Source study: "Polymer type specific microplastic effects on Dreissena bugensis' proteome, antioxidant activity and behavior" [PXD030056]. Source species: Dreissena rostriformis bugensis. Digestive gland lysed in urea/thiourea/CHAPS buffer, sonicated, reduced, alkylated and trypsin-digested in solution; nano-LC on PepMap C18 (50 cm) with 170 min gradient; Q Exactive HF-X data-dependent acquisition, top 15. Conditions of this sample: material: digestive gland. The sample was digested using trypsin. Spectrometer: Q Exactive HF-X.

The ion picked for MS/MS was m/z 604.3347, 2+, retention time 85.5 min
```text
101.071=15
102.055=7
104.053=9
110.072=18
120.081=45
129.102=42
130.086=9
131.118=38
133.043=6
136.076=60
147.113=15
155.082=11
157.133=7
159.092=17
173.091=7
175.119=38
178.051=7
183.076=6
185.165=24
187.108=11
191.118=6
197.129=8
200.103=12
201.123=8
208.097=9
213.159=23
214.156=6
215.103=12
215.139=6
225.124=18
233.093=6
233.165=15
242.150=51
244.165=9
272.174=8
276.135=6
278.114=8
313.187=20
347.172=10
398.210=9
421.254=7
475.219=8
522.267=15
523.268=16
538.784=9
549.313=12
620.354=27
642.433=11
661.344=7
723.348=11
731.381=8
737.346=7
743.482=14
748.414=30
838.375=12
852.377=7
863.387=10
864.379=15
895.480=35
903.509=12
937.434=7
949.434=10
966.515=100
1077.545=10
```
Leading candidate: LQAFQAQFVR
Match probability: 99%
Modified residues: none; Error: +3.2 ppm; Explained intensity: 41%; Neutral mass: 1206.655 Da; Cleavage: one end was not made by the enzyme; Order not shown by the fragments: L1-Q2, F8-V9
Fragment annotation:
  101.071 imm. Q
  120.081 imm. F
  175.119 y1
  214.156 a2
  225.124 b2-NH3
  242.150 b2
  313.187 b3
  347.172 int(QAF)
  421.254 y3
  549.313 y4
  620.354 y5
  731.381 y6-NH3
  748.414 y6
  895.480 y7
  966.515 y8
  1077.545 y9-NH3